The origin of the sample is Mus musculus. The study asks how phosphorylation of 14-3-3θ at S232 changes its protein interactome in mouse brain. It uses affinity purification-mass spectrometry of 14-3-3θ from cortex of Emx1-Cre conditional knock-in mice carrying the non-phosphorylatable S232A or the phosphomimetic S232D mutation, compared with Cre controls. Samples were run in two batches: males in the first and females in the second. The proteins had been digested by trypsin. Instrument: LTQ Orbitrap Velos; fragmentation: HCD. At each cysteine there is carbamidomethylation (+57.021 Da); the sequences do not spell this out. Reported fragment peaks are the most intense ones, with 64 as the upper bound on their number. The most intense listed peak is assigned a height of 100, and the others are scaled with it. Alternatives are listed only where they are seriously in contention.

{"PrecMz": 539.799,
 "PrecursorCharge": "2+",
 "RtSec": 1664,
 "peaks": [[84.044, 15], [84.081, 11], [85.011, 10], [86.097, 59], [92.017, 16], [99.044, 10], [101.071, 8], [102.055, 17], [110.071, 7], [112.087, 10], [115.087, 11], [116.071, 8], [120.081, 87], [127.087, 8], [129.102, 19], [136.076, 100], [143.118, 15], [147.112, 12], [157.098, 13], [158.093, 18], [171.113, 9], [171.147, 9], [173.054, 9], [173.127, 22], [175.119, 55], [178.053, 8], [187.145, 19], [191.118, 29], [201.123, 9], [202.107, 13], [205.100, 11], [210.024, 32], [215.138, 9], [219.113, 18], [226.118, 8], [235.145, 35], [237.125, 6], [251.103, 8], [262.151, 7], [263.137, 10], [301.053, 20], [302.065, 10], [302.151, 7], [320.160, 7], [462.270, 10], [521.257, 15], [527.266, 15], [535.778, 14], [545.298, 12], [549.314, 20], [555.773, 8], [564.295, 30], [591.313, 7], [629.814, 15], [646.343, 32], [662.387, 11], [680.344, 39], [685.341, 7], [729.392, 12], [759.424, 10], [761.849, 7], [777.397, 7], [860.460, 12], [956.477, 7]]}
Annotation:
m/z 175.119: y1+
m/z 545.298: y4+
m/z 646.343: y5+
m/z 759.424: y6+
m/z 219.113: b2+
m/z 320.160: b3+
m/z 158.093: y1-NH3+
m/z 302.151: b3-H2O+
m/z 191.118: a2+
m/z 84.044: E-H2O immonium
m/z 86.097: L/I immonium
m/z 101.071: Q immonium
m/z 102.055: E immonium
m/z 112.087: R-NH3 immonium
m/z 120.081: F immonium
Sequence: FATLTLQER (high, 99%)
Modifications: none
Chemical formula: C48H79N13O15
Protein: Dystrophia myotonica WD repeat-containing protein (Dmwd, Q08274)
Location: 515-523
Protein's organism: Mus musculus
Stretches of unproven order: F1-A2, L6-E8